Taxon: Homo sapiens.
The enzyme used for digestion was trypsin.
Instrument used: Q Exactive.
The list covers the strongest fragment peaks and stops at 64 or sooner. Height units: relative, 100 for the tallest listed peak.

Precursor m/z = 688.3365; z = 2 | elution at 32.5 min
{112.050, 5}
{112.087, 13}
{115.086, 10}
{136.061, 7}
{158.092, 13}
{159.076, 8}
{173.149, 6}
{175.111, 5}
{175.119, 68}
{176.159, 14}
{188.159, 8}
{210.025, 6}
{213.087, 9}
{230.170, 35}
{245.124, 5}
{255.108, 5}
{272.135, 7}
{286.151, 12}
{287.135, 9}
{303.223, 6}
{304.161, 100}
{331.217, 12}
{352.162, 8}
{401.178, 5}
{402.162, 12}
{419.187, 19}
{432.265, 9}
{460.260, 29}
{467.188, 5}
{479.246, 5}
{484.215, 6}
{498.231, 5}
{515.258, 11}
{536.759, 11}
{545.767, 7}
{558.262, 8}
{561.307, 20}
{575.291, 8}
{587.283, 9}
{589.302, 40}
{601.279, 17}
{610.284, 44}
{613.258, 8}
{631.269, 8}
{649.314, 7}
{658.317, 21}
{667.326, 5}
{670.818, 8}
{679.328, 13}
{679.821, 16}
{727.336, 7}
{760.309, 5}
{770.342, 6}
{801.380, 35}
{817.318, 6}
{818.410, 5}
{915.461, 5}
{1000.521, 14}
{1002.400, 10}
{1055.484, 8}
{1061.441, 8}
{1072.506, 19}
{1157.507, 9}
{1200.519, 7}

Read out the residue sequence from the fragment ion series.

The precursor at m/z 688.3365, charge 2+, has a neutral mass of 1374.658 Da.

Beginning at water plus a proton (19.018), read the y ions from the C-terminus:
y1 175.119: +156.101 = R
y2 304.161: +129.042 = E
y3 419.187: +115.026 = D
y4 575.291: +156.104 = R
Taking the last y ion from MH+ leaves 800.37 = an unread stretch

b series read N-terminus first; origin at a proton (1.007):
b1 331.217: +330.210 = T with the terminal +229.16
b2 460.260: +129.043 = E
b3 589.302: +129.042 = E
b5 801.380: +212.078 = tentatively D + P, order unknown
b7 1072.506: +271.126 = tentatively D + R, order unknown
Beyond the last b ion, up to the whole peptide (MH+, less water): 285.15 = tentatively E + R, or V + W, order unknown

Putting the steps together: (tmt)-TEE<212.078>RDER. This is not a full sequence.

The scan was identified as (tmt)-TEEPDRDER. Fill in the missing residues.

212.078: PD, 212.080 by calculation
Whole peptide: calculated 1374.658 Da, measured 1374.658.

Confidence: 0.99
Marked peaks: 304.161 [y2], 175.119 [y1], 589.302 [b3], 801.380 [b5], 230.170 [tag ion], 460.260 [b2], 561.307 [a3], 419.187 [y3], 1072.506 [b7], 601.279 [b8++], 679.821 [precursor-NH3++], 158.092 [y1-NH3], 679.328 [precursor-H2O++], 112.087 [immonium R-NH3], 286.151 [y2-H2O], 402.162 [y3-NH3], 331.217 [b1], 536.759 [b7++], 287.135 [y2-NH3], 432.265 [a2], 213.087 [internal PD], 575.291 [y4], 613.258 [internal PDRDE], 558.262 [y4-NH3], 1055.484 [b7-NH3], 272.135 [internal DR], 770.342 [y6-NH3], 484.215 [internal PDRD], 303.223 [a1], 401.178 [y3-H2O], 498.231 [internal EPDR], 479.246 [b6++]